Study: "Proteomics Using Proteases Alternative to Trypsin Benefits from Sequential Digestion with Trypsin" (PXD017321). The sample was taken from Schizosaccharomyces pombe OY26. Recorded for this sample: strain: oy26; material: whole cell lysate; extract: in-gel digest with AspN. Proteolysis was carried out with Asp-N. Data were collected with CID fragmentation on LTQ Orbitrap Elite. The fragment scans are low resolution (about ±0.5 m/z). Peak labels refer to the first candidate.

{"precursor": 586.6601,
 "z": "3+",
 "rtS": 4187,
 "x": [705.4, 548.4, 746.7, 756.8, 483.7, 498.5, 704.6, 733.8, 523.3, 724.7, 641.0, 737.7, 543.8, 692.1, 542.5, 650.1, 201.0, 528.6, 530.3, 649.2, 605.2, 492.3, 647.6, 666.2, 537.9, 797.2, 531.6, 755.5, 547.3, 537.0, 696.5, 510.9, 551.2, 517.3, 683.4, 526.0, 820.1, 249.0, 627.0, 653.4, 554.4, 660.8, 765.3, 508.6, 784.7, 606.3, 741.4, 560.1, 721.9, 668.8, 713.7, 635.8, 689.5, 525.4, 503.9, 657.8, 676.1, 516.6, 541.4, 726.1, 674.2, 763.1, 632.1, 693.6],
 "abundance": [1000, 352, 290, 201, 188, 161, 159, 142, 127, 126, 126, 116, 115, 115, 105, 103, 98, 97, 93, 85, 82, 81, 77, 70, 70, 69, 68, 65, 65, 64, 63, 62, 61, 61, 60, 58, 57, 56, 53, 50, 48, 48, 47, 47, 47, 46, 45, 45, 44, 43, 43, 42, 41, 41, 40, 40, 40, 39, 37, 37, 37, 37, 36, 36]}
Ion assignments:
249.0 → y2 +TE
498.5 → b9++
641.0 → b11++ +VW
705.4 → b12++ +K
201.0 → a2
Sequence: DIAGRNVLRVWKTTE (99%)
Modifications: none | Theoretical neutral mass: 1756.9584 Da | Mass error: +0.0 ppm | Explained intensity: 24% | Bonds covered: 4 of 14 | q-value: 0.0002 | Taxon: Schizosaccharomyces pombe | Observed mass: 1756.958 Da | Order not fixed by the main ion series: D1-R9, V10-W11, T14-E15